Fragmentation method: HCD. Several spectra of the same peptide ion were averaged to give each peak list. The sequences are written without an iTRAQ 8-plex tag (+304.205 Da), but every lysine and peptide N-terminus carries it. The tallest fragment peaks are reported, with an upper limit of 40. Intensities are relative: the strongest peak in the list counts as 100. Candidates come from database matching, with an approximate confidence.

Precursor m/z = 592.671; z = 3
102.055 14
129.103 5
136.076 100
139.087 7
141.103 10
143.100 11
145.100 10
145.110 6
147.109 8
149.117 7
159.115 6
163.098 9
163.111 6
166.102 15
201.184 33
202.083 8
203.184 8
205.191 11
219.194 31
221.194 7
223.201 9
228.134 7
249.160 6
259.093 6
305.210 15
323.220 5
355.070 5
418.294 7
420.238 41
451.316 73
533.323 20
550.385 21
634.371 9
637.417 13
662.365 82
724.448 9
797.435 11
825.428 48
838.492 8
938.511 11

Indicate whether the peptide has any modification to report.
None.

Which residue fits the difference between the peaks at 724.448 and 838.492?
Subtraction gives 114.044, which matches the residue mass of asparagine (N) (114.043).

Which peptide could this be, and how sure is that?
DLEYLNSSVK
Match probability: 0.99

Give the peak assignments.
102.055 -> immonium E; 136.076 -> immonium Y; 202.083 -> internal NS; 228.134 -> internal LN; 305.210 -> tag ion; 420.238 -> b1; 451.316 -> y1; 533.323 -> b2; 550.385 -> y2; 634.371 -> a3; 637.417 -> y3; 662.365 -> b3; 724.448 -> y4; 797.435 -> a4; 825.428 -> b4; 838.492 -> y5; 938.511 -> b5

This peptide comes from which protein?
Argininosuccinate synthase (argG, P0A6E4), residues 206 to 215.

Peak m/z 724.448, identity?
The annotation at m/z 724.448 is y4, which stands for the last 4 residues (SSVK), charge 1+.